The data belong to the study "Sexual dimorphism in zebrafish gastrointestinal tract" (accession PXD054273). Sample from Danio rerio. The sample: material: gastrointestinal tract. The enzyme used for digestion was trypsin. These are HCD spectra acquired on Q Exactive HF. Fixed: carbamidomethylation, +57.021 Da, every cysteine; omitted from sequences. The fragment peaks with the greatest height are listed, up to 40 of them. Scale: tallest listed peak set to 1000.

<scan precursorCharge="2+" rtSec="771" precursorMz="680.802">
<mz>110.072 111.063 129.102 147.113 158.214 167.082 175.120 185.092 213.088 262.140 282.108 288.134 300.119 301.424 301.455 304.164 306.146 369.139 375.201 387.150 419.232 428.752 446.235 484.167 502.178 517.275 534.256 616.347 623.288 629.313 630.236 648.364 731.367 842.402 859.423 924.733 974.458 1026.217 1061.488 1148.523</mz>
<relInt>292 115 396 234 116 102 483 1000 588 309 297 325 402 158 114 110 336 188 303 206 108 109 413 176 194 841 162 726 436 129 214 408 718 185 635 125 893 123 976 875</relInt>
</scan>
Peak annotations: [(175.120, "y1 +R"), (304.164, "y2 +E"), (375.201, "y3 +A"), (446.235, "y4 +A"), (517.275, "y5 +A"), (616.347, "y6 +V"), (731.367, "y7 +D"), (859.423, "y8 +Q"), (974.458, "y9 +D"), (1061.488, "y10 +S"), (1148.523, "y11 +S"), (623.288, "y12²⁺ +P"), (213.088, "b2 +DP"), (300.119, "b3 +S"), (387.150, "b4 +S"), (502.178, "b5 +D"), (630.236, "b6 +Q"), (842.402, "y8-NH3"), (282.108, "b3-H2O"), (369.139, "b4-H2O"), (484.167, "b5-H2O"), (185.092, "a2")]
Possible sequences:
1) DPSSDQDVAAAER (very high, 99%)
Chemical formula: C53H85N17O25
Calculated monoisotopic mass: 1359.5903 Da
Share of listed intensity explained: 75%
Bonds covered: 12 of 12
Observed mass: 1359.589 Da